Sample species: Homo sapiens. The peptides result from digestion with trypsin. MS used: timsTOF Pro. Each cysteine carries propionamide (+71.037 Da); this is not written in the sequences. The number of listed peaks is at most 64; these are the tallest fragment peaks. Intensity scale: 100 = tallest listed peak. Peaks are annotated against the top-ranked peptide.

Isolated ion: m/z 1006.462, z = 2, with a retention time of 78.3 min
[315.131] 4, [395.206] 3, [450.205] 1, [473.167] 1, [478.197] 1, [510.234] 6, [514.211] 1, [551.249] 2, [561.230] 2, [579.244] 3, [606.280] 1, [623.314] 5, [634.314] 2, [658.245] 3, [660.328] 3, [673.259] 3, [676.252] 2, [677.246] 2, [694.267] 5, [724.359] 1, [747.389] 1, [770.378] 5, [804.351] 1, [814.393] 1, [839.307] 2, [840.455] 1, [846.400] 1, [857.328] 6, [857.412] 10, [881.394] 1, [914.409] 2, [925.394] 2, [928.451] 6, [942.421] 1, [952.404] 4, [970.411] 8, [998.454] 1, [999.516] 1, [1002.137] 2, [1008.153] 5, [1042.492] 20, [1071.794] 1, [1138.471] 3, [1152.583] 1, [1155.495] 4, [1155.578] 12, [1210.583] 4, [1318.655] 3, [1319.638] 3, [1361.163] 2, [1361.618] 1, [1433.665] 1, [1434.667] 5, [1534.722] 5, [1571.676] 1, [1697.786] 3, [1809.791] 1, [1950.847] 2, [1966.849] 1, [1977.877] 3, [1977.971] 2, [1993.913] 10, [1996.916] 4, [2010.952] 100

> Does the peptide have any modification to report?
No modification to report.

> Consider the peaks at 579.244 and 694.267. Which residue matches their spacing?
The interval measures 115.023 and matches aspartate (D), residue mass 115.027.

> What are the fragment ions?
{"b3": 315.131, "y3": 395.206, "b4": 478.197, "y4": 510.234, "a5": 551.249, "b5-H2O": 561.230, "b5": 579.244, "y5-NH3": 606.280, "y5": 623.314, "b6-H2O": 676.252, "b6-NH3": 677.246, "b6": 694.267, "y6": 770.378, "b7-H2O": 839.307, "b7": 857.328, "y7": 857.412, "y8": 928.451, "a8": 942.421, "b8-H2O": 952.404, "b8": 970.411, "y9": 1042.492, "b10-NH3": 1138.471, "b10": 1155.495, "y10": 1155.578, "y11": 1318.655, "y12": 1433.665, "y13": 1534.722, "y14": 1697.786, "y15-NH3": 1809.791}

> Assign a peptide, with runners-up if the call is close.
GQEYTDYINASFIDGYR
Confidence in the match: very strong, 99%